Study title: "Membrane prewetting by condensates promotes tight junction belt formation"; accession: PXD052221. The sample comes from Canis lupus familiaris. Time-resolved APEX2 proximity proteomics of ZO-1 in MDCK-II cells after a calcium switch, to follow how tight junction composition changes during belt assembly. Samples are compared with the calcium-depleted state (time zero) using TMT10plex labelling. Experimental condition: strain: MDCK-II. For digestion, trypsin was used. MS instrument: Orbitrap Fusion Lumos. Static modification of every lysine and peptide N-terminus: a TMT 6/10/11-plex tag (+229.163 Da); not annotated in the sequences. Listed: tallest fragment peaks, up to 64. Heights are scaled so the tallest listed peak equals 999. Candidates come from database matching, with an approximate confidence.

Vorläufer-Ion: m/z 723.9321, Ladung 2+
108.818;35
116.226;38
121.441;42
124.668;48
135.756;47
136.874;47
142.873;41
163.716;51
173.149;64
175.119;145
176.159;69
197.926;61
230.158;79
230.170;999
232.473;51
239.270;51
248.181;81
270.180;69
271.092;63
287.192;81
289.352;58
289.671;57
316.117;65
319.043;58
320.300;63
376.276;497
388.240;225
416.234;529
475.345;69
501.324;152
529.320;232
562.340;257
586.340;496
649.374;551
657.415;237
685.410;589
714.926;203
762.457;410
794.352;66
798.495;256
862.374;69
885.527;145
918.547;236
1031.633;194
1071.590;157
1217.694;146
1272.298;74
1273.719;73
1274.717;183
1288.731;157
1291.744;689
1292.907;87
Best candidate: GELGVISGEK, probability 0.99
Explained intensity: 69% | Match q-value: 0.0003 | From protein: A-kinase anchoring protein 9 (AKAP9, A0A8C0T9C7) | Location: 504-513 | Protein's organism: Canis lupus | Order not fixed by the main ion series: G8-E9
Matched peaks:
m/z 376.276: y1
m/z 562.340: y3
m/z 649.374: y4
m/z 762.457: y5
m/z 918.547: y7
m/z 1031.633: y8
m/z 287.192: b1
m/z 416.234: b2
m/z 529.320: b3
m/z 586.340: b4
m/z 685.410: b5
m/z 798.495: b6
m/z 885.527: b7
m/z 1071.590: b9
m/z 388.240: a2
m/z 501.324: a3
m/z 657.415: a5
m/z 714.926: prec-H2O++
m/z 270.180: internal LGV
m/z 230.170: whole tag